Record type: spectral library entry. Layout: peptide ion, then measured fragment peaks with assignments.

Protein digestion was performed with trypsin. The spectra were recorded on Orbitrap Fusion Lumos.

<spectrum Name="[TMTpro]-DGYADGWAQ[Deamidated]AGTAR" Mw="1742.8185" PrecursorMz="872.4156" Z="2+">
<mz>175.119 226.818 226.834 232.176 233.180 255.145 272.171 305.215 362.236 370.171 387.198 404.224 404.284 420.241 475.261 477.261 521.250 570.766 588.333 604.300 640.324 675.341 702.374 711.363 745.348 817.400 826.389 850.406 863.402 863.938 874.427 883.412 918.441 927.526 930.485 1029.546 1033.472 1041.495 1069.490 1104.508 1140.526 1142.636 1155.914 1267.566 1269.574 1311.620 1312.614 1316.630 1318.634 1324.590 1324.792 1382.689 1439.614 1455.718 1472.749 1511.666 1565.670 1582.682 1583.683 1585.669 1587.689 1588.756 1589.781 1611.685</mz>
<intensity>0.09 0.30 0.05 0.02 0.03 0.05 1.00 0.04 0.08 0.02 0.03 0.02 0.02 0.14 0.17 0.04 0.02 0.03 0.05 0.02 0.04 0.03 0.03 0.04 0.02 0.13 0.16 0.02 0.03 0.02 0.02 0.06 0.63 0.07 0.07 0.08 0.04 0.04 0.05 0.05 0.05 0.06 0.02 0.02 0.04 0.03 0.04 0.03 0.02 0.37 0.02 0.04 0.03 0.02 0.22 0.03 0.08 0.27 0.64 0.03 0.12 0.05 0.04 0.03</intensity>
<annotation>"y1" "" "" "" "" "" "" "whole tag" "" "" "y4-NH3" "y4" "" "b1" "y5" "b2" "" "" "" "y6" "b3" "y7" "" "b4" "" "" "b5" "" "precursor-H2O++" "" "" "b6" "y9" "" "" "" "y10" "a7" "b7" "y11" "b8" "" "" "y12" "b9" "" "" "" "" "y13" "" "" "" "" "" "" "" "" "" "" "" "" "" ""</annotation>
</spectrum>
Estimated probability: 99%

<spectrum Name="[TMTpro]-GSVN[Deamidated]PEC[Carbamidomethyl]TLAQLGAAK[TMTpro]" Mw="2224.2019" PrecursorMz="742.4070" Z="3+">
<mz>120.081 226.818 226.833 227.103 230.170 232.177 233.180 243.431 263.102 284.747 296.124 305.215 313.186 362.235 379.160 380.711 388.288 425.485 426.812 434.258 445.232 451.319 479.743 508.340 521.264 522.356 530.267 547.342 548.338 579.377 593.395 623.308 623.812 650.414 663.362 678.381 681.849 706.370 733.418 738.872 745.502 763.497 792.423 842.429 843.427 889.456 891.562 904.489 912.465 914.455 950.440 951.438 1050.514 1076.527 1092.098 1132.534 1150.539 1155.847 1248.608 1323.691 1768.890 1903.532 2148.431</mz>
<intensity>0.27 1.00 0.10 0.11 0.04 0.07 0.12 0.04 0.04 0.04 0.11 0.18 0.04 0.07 0.10 0.19 0.06 0.04 0.04 0.07 0.28 0.58 0.14 0.12 0.22 0.46 0.16 0.11 0.15 0.19 0.13 0.08 0.10 0.73 0.94 0.06 0.05 0.05 0.07 0.08 0.08 0.20 0.08 0.12 0.25 0.29 0.06 0.06 0.05 0.04 0.15 0.18 0.05 0.04 0.05 0.10 0.08 0.05 0.05 0.13 0.04 0.05 0.05</intensity>
<annotation>"" "" "" "" "" "" "" "" "" "" "" "whole tag" "int. LAQ" "b1" "" "" "" "" "" "" "" "y1" "" "" "" "y2" "" "" "b3" "" "y3" "" "" "y4" "b4" "" "" "" "" "" "" "y5" "" "" "" "b6" "y6" "" "" "" "" "" "" "" "" "b8-H2O" "b8" "" "" "" "" "" ""</annotation>
</spectrum>
Estimated probability: 99%

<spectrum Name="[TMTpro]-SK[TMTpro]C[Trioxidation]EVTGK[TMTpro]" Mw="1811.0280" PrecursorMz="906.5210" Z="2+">
<mz>226.810 226.825 230.169 232.177 273.389 279.177 289.289 305.215 357.063 370.431 388.288 392.248 434.300 451.322 488.274 508.342 511.811 552.798 559.181 584.301 588.594 591.378 608.386 609.390 631.373 651.985 707.450 708.459 732.430 745.376 754.415 796.555 819.489 824.549 837.500 865.536 867.592 893.571 897.516 943.443 975.546 988.492 994.614 1022.616 1042.514 1047.546 1076.591 1104.587 1143.557 1175.659 1203.650 1260.681 1286.701 1304.709 1489.779 1491.766 1507.841 1632.906 1633.883 1650.907 1655.914 1656.915</mz>
<intensity>0.07 0.53 0.08 0.06 0.03 0.03 0.03 0.12 0.03 0.03 0.12 0.16 0.13 0.27 0.05 0.82 0.06 0.05 0.03 0.05 0.03 0.07 0.06 1.00 0.06 0.03 0.03 0.69 0.03 0.05 0.04 0.13 0.08 0.49 0.53 0.15 0.38 0.46 0.12 0.03 0.06 0.11 0.08 0.30 0.06 0.04 0.11 0.61 0.04 0.12 0.32 0.03 0.16 0.13 0.06 0.04 0.04 0.05 0.07 0.39 0.08 0.18</intensity>
<annotation>"" "" "" "" "" "" "" "whole tag" "" "" "" "b1" "y1-NH3" "y1" "" "y2" "" "b4++" "" "int. K[TMTpro]C[Trioxidation]" "" "y3-H2O" "" "y3" "" "" "" "y4" "" "" "" "a2" "y5-H2O" "b2" "y5" "" "" "" "precursor-H2O++" "" "b3" "y6" "" "" "" "" "a4" "b4" "" "a5" "b5" "" "b6-H2O" "b6" "" "" "" "" "" "" "" ""</annotation>
</spectrum>
Estimated probability: 90%

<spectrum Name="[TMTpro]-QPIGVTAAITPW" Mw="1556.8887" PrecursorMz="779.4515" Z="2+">
<mz>205.097 215.138 226.821 226.834 233.127 240.134 261.123 295.139 302.149 305.214 308.210 322.208 329.695 350.720 371.215 374.206 376.251 412.732 421.738 433.272 441.771 451.320 477.290 477.791 478.279 526.788 538.350 548.344 548.846 564.402 587.348 613.863 643.407 651.435 658.385 664.366 677.487 678.386 700.429 742.416 742.918 759.430 791.949 792.452 799.499 840.552 842.467 860.481 883.540 900.551 901.550 906.004 906.505 932.481 937.601 971.579 972.585 1042.617 1043.623 1045.561 1155.700 1156.704 1257.757 1287.681</mz>
<intensity>0.10 0.05 0.57 0.04 0.08 0.05 0.11 0.04 1.00 0.10 0.08 0.09 0.06 0.08 0.13 0.08 0.16 0.34 0.33 0.48 0.28 0.41 0.18 0.25 0.15 0.05 0.24 0.06 0.07 0.23 0.11 0.06 0.23 0.12 0.13 0.06 0.14 0.10 0.27 0.14 0.16 0.14 0.06 0.08 0.17 0.06 0.14 0.10 0.04 0.06 0.07 0.15 0.24 0.05 0.33 0.09 0.11 0.18 0.22 0.05 0.04 0.08 0.06 0.04</intensity>
<annotation>"y1" "" "" "" "" "" "" "" "y2" "whole tag" "" "" "" "" "" "" "" "" "" "b1" "" "" "" "" "" "" "" "" "" "" "" "" "b3" "" "" "" "" "" "b4" "" "" "" "" "" "b5" "" "" "" "" "b6" "b6 13C" "" "" "" "" "b7" "b7 13C" "b8" "b8 13C" "" "b9" "" "" ""</annotation>
</spectrum>
Estimated probability: 99%

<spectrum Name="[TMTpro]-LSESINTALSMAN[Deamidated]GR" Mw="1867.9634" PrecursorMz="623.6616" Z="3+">
<mz>110.071 120.081 216.097 221.084 225.042 226.810 226.825 232.140 239.094 270.107 295.102 299.061 305.214 313.114 338.203 347.166 352.200 369.121 373.722 376.251 401.177 402.231 408.741 418.202 418.298 451.319 462.292 505.330 507.281 516.287 522.355 523.360 525.293 549.242 578.346 580.360 634.372 636.275 663.385 675.403 678.376 679.431 702.416 703.393 720.398 721.403 745.331 746.437 749.360 769.945 801.443 803.450 806.493 816.478 820.399 834.485 872.473 874.492 877.476 879.488 921.446 948.527 973.556 1148.579</mz>
<intensity>0.20 0.16 0.09 0.18 0.26 0.10 0.75 0.68 0.33 0.07 0.19 0.18 0.11 0.06 0.06 0.23 0.10 0.16 0.07 0.07 0.06 0.14 0.09 0.25 0.25 0.56 0.06 0.16 0.08 0.37 0.08 0.09 0.12 0.15 0.08 0.16 0.43 0.67 0.09 0.28 0.09 0.11 0.09 0.46 0.08 1.00 0.08 0.08 0.51 0.11 0.07 0.23 0.11 0.13 0.19 0.36 0.06 0.24 0.07 0.08 0.08 0.14 0.07 0.06</intensity>
<annotation>"" "" "int. NT" "" "" "" "" "y2" "" "" "" "" "whole tag" "" "" "y3" "" "" "" "" "y4-NH3" "" "" "y4" "b1" "" "" "b2" "" "" "" "" "" "y5" "" "" "b3" "y6" "" "" "" "" "" "b4-H2O" "" "b4" "" "" "y7" "" "" "" "a5" "b5-H2O" "y8" "b5" "" "" "" "" "y9" "b6" "" "y11"</annotation>
</spectrum>
Estimated probability: 85%
Runners-up: [TMTpro]-LSESINTAISMAN[Deamidated]GR (10%)